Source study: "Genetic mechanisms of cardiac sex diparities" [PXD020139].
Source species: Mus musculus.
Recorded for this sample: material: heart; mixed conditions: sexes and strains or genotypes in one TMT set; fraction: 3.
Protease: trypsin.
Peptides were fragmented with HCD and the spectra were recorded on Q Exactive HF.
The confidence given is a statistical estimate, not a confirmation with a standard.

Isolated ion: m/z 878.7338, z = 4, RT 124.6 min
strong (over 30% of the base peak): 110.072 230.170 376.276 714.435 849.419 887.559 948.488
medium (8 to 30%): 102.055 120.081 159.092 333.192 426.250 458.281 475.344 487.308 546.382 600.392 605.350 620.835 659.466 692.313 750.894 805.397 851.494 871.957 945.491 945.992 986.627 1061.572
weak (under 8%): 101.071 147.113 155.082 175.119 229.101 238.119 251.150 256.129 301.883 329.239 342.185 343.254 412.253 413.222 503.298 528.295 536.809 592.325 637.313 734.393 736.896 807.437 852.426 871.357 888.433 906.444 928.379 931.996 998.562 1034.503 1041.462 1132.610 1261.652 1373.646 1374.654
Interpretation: (+229.16)-VSAINHFGQGPYLEFPGTMHLVPMLAVK(+229.16), secure
Modifications: a TMT 6/10/11-plex tag on the N-terminus and a TMT 6/10/11-plex tag on K28
Monoisotopic mass: 3510.8926 Da
Matched intensity: 64%
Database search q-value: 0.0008
Residues whose order the peaks leave open: S2-A3, P11-Y12, P16-L21, P23-M24
Explained peaks:
| m/z | ion |
|---|---|
| 376.28 | y1 |
| 475.34 | y2 |
| 546.38 | y3 |
| 659.47 | y4 |
| 887.56 | y6 |
| 986.63 | y7 |
| 329.24 | b1 |
| 487.31 | b3 |
| 600.39 | b4 |
| 714.44 | b5 |
| 851.49 | b6 |
| 426.25 | b6 2+ |
| 998.56 | b7 |
| 528.30 | b8 2+ |
| 592.33 | b9 2+ |
| 620.84 | b10 2+ |
| 750.89 | b12 2+ |
| 807.44 | b13 2+ |
| 871.96 | b14 2+ |
| 945.49 | b15 2+ |
| 155.08 | internal GP |
| 229.10 | internal PM |
| 238.12 | internal PGT-H2O |
| 251.15 | internal HL |
| 256.13 | internal PGT |
| 342.19 | internal PML |
| 413.22 | internal PMLA |
| 637.31 | internal PGTMHL |
| 101.07 | imm Q |
| 102.06 | imm E |
| 110.07 | imm H |
| 120.08 | imm F |
| 230.17 | tag ion |
| 945.99 | b15 2+ isotope |